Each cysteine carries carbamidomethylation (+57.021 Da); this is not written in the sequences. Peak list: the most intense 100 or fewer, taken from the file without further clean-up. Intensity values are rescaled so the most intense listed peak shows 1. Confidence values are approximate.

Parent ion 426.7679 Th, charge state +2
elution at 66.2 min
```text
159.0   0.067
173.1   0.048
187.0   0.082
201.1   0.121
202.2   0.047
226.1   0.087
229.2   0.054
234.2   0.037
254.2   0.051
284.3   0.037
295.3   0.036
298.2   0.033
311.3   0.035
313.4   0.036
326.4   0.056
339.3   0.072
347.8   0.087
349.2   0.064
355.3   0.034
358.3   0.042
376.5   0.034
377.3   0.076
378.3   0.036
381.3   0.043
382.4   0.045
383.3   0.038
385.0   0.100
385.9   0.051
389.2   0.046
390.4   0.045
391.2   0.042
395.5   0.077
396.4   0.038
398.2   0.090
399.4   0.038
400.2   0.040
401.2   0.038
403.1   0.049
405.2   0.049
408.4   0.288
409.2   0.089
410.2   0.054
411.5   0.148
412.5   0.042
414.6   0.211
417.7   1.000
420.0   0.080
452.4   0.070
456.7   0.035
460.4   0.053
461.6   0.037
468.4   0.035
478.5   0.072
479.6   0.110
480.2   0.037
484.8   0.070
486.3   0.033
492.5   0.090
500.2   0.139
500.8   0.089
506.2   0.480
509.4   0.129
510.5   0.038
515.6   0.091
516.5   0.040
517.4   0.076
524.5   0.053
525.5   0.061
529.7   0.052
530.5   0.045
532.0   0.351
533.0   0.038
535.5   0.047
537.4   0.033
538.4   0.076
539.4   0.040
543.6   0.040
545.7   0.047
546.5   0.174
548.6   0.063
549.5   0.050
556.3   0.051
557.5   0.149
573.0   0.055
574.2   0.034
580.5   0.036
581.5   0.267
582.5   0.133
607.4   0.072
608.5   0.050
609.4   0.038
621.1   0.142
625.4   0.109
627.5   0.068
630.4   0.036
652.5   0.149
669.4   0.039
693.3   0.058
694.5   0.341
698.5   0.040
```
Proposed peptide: GTLELLAK[+8.0142] [99%]
Mods: a heavy SILAC label on K8 | Calculated monoisotopic mass: 851.5208 Da | Precursor error: +0.6 ppm | Share of listed intensity explained: 26% | Cleavages seen: 7 of 7 | Protein match: Phenylalanine--tRNA ligase alpha subunit (pheS, A6QG39) | Position in protein: 231-238 | Species: Staphylococcus aureus | Neutral mass: 851.521 Da | Order not shown by the fragments: none
Peaks accounted for: 159.0 b2, 226.1 y2, 254.2 b3-H2O, 339.3 y3, 347.8 y6++, 398.2 y7++, 417.7 parent-H2O++, 452.4 y4, 581.5 y5, 582.5 y5 iso1, 694.5 y6, 698.5 b7

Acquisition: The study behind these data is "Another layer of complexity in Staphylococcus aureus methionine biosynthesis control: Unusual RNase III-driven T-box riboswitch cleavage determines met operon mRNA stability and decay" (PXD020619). The material is from Staphylococcus aureus subsp. aureus str. Newman. Digestion was done with trypsin. Fragmentation by CID. Fragment tolerance: 0.5 m/z.